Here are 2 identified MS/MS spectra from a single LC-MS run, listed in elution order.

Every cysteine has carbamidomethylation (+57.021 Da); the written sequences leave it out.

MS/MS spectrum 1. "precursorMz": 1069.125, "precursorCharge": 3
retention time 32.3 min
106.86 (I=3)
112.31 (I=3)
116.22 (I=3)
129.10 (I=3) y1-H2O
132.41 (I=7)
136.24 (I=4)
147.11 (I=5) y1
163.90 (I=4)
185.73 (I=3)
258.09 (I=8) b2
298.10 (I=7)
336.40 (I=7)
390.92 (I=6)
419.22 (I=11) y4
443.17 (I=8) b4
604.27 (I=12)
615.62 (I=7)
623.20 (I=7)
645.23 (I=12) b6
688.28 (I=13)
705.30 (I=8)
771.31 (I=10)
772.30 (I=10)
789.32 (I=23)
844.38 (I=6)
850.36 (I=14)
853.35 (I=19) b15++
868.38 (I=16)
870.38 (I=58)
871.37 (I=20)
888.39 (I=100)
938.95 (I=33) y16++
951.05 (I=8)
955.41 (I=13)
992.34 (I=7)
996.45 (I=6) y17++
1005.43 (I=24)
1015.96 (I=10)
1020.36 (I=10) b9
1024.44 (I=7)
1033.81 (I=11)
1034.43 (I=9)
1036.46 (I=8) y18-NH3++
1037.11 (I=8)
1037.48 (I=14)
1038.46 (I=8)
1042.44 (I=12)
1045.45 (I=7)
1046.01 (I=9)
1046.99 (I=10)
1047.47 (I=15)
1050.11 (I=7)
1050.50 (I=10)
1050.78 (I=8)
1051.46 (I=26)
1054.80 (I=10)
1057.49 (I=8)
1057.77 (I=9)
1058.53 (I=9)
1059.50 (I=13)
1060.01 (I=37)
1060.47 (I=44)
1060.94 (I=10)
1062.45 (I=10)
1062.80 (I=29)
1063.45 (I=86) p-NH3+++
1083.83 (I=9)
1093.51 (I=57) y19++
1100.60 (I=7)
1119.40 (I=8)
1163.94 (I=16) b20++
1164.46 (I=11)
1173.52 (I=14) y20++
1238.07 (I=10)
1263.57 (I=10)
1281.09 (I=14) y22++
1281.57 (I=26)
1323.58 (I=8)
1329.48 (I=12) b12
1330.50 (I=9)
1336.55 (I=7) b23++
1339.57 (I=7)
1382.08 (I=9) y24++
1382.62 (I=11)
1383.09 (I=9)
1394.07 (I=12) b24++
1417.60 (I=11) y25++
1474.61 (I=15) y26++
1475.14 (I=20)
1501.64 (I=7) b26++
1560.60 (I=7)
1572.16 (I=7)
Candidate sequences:
1. PCNASDSQCPPDGRYQYNTDVVFDSQGK (99%)
Share of listed intensity explained: 30%

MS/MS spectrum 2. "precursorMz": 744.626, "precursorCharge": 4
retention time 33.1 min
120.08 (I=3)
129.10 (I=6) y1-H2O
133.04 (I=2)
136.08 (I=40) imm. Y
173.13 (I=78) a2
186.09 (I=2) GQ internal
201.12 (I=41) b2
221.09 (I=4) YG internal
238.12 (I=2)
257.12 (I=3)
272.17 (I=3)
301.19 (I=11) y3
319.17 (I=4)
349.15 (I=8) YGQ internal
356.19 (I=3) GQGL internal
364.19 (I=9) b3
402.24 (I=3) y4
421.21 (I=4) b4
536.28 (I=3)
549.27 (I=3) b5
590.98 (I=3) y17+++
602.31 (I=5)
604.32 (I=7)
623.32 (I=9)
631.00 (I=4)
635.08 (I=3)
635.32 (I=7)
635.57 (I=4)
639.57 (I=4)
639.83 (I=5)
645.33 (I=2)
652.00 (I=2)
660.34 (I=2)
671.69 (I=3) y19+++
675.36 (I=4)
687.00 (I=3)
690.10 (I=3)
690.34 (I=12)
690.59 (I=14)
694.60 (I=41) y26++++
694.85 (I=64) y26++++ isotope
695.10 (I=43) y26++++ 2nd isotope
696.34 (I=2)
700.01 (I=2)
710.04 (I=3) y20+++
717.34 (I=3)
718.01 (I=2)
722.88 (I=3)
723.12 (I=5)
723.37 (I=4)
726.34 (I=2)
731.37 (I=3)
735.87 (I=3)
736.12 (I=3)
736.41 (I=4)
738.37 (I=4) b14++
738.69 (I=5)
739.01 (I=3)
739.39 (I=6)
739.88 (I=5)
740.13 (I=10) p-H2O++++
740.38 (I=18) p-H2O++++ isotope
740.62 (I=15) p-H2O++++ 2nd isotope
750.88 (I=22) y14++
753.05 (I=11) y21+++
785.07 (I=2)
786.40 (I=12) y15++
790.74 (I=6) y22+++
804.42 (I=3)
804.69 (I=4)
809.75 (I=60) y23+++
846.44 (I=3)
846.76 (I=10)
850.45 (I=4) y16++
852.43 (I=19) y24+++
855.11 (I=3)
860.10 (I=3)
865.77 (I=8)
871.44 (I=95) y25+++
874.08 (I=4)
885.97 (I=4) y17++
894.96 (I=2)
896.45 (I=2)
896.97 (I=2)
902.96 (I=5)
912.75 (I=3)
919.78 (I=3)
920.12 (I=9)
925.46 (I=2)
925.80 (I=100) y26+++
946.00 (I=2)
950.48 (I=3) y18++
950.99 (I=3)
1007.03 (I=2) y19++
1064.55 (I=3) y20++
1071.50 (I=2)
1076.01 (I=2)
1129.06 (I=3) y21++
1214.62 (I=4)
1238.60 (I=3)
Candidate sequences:
1. SLYGQGLEDLEAKAPPRPQGHEAETPGK (99%)
Share of listed intensity explained: 75%

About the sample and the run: Fragmentation was carried out by HCD. The peptides are synthetic standards.